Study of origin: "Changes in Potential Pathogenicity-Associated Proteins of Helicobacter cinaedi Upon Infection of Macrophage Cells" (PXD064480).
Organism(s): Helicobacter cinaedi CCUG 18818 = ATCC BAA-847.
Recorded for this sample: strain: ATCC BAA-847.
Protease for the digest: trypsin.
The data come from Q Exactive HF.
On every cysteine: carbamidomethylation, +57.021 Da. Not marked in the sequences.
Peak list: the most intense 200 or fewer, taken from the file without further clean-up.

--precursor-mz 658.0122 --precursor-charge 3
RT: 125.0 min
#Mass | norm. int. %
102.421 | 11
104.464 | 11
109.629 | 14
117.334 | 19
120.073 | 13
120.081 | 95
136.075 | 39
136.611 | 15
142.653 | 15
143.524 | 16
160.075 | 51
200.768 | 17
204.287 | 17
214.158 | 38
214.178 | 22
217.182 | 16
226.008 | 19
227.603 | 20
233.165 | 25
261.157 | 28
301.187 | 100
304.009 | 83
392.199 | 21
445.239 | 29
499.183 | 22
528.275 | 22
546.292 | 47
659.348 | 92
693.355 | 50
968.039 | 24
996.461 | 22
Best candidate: FLSQPFFVAEIFTGSPGK
Estimated confidence: 90%
Runners-up: -
Modifications: none
Chemical formula: C96H138N20O25
Calculated monoisotopic mass: 1971.0142 Da
Precursor mass error: +0.3 ppm
Source protein: ATP synthase subunit beta (atpD, A0AAI8QH18)
Location: 403-420
Species: Helicobacter cinaedi
Precursor neutral mass: 1971.015 Da
Order taken from the database: F1-L2, S3-I11, G14-S15, P16-K18
Fragment annotation: 301.19: y3 | 120.08: imm(F) | 693.36: y7 | 546.29: y6 | 445.24: y5 | 261.16: b2 | 233.17: a2 | 528.28: y6-H2O | 392.20: internal PFF